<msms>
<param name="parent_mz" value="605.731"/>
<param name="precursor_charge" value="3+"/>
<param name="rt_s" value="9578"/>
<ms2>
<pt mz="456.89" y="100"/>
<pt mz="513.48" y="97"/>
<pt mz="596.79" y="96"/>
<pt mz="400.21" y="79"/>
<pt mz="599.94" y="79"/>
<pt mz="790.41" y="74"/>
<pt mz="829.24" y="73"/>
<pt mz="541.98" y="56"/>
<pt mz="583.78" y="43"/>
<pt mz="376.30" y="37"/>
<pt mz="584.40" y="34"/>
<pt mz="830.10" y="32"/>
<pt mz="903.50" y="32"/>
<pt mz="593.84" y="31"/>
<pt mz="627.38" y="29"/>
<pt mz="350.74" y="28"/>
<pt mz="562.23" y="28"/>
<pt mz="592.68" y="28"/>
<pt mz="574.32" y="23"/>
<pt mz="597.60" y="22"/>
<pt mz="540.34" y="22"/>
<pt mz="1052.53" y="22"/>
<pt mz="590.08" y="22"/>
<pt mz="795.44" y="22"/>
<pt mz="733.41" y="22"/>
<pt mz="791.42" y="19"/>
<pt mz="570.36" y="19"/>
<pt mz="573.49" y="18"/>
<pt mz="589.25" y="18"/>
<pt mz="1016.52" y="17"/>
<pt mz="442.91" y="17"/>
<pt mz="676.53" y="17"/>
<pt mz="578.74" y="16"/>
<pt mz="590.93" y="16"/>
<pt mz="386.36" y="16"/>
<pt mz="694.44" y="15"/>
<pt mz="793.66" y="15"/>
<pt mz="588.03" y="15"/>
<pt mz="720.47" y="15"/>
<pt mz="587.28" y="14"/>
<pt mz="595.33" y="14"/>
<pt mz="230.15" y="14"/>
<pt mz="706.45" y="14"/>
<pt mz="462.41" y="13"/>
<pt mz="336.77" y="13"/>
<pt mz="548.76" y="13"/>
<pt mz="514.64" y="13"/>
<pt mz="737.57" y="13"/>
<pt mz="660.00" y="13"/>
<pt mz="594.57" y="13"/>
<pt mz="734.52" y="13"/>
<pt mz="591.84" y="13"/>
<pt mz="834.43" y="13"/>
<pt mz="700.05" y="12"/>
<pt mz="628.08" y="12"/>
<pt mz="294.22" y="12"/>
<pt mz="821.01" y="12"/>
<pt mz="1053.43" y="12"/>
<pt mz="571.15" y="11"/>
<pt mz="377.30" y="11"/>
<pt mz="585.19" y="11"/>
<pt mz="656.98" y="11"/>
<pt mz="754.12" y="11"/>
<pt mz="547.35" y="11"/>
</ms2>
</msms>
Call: [TMT6plex]-K[TMT6plex]IVILGGNWK[TMT6plex], probability 99%
Molecular formula: C78[13C]12H150N17[15N]3O18
Theoretical neutral mass: 1814.1751 Da
Share of listed intensity explained: 45%
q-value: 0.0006
Measured neutral mass: 1814.171 Da
Peak annotations:
mz,ion
294.22,b1(2+)
350.74,b2(2+)
376.30,y1
377.30,y1 M+1
400.21,b3(2+)
456.89,b4(2+)
513.48,b5(2+)
541.98,b6(2+)
570.36,b7(2+)
599.94,parent-H2O(3+)
627.38,b8(2+)
676.53,y3
720.47,b9(2+)
733.41,y4
734.52,y4 M+1
790.41,y5
791.42,y5 M+1
903.50,y6
1016.52,y7

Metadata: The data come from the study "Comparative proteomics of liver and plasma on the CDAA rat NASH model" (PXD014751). Organism of origin: Rattus norvegicus. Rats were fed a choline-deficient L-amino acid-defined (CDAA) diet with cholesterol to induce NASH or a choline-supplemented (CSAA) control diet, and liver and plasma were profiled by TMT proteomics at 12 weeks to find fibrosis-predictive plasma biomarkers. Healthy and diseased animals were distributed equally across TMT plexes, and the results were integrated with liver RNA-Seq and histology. Conditions of this sample: strain: Han Wistar (RjHan:WI); time: 12 weeks on diet; diet: CDAA and CSAA animals mixed in one TMT plex. The protease used was trypsin. The measurements used Orbitrap Fusion Lumos as the mass spectrometer and CID for fragmentation. Fragment masses are of low resolution, good to about 0.5 m/z.